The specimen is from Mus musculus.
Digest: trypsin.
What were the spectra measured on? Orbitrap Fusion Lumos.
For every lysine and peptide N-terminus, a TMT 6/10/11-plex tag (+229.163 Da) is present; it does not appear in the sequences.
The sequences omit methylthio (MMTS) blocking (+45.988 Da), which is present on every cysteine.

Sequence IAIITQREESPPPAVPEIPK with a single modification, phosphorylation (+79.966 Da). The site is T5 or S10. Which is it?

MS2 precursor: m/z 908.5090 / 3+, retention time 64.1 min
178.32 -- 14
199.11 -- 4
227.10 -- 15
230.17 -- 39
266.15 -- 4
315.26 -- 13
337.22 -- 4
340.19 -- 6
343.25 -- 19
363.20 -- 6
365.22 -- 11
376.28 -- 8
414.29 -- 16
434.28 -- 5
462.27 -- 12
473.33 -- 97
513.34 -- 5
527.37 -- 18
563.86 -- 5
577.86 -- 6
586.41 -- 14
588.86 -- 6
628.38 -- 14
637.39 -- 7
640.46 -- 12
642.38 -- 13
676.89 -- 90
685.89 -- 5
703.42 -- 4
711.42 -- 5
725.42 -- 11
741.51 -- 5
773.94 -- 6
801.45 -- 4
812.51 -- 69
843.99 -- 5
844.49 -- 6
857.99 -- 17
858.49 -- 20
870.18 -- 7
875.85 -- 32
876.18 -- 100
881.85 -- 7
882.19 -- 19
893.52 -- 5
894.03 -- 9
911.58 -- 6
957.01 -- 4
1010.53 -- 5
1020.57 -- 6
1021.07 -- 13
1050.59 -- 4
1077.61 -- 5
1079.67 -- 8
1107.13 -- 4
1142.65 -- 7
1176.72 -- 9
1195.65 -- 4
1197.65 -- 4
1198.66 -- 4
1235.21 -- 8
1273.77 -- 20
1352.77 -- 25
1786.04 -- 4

It sits on S10: IAIITQREES[+79.9663]PPPAVPEIPK. A fit to b(7)(2+) at 513.34, b(8)(2+) at 577.86 and b(9)(2+) at 642.38 is obtained with S10 and not with T5.

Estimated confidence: high
Fragment matches:
199.11 → int PE-CO
227.10 → int PE
230.17 → cleaved tag
266.15 → int PPA
315.26 → a(1)
340.19 → int PEI
343.25 → b(1)
363.20 → int PPPA
365.22 → int PPAV
376.28 → y(1)
414.29 → b(2)
462.27 → int PPPAV
473.33 → y(2)
513.34 → b(7)(2+)
527.37 → b(3)
577.86 → b(8)(2+)
586.41 → y(3)
588.86 → y(9)(2+)
628.38 → y(10)-H2O(2+)
637.39 → y(10)(2+)
640.46 → b(4)
642.38 → b(9)(2+)
676.89 → b(10)-H3PO4(2+)
725.42 → b(11)-H3PO4(2+)
741.51 → b(5)
773.94 → b(12)-H3PO4(2+)
812.51 → y(5)
857.99 → b(14)-H3PO4(2+)
858.49 → b(14)-H3PO4(2+) iso1
875.85 → parent-H3PO4(3+)
911.58 → y(6)
1020.57 → b(17)-H3PO4(2+)
1021.07 → b(17)-H3PO4(2+) iso1
1079.67 → y(8)
1176.72 → y(9)
1273.77 → y(10)
1352.77 → b(10)-H3PO4